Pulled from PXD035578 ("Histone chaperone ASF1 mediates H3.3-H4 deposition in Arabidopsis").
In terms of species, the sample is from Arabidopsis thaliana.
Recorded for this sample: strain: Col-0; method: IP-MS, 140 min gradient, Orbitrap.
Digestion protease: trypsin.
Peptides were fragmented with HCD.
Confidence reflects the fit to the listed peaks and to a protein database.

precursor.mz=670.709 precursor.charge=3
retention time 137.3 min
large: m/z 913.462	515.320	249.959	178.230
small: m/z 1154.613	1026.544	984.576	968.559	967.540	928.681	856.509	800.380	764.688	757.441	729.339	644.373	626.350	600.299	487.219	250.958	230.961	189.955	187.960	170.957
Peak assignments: 515.32: y5, 913.46: b9, 800.38: b8, 757.44: y7, 856.51: y8, 1026.54: b10, 984.58: y9, 644.37: y6, 967.54: y9-NH3, 626.35: y6-H2O, 1154.61: b11, 600.30: b6, 729.34: b7, 487.22: b5
Candidate peptides:
  GGEDKLEALLQVLEPSLAK, probability 99%
PTMs: none
Monoisotopic mass: 2009.1045 Da
Explained intensity: 40%
Bond coverage: 10 of 18
Protein's organism: Arabidopsis thaliana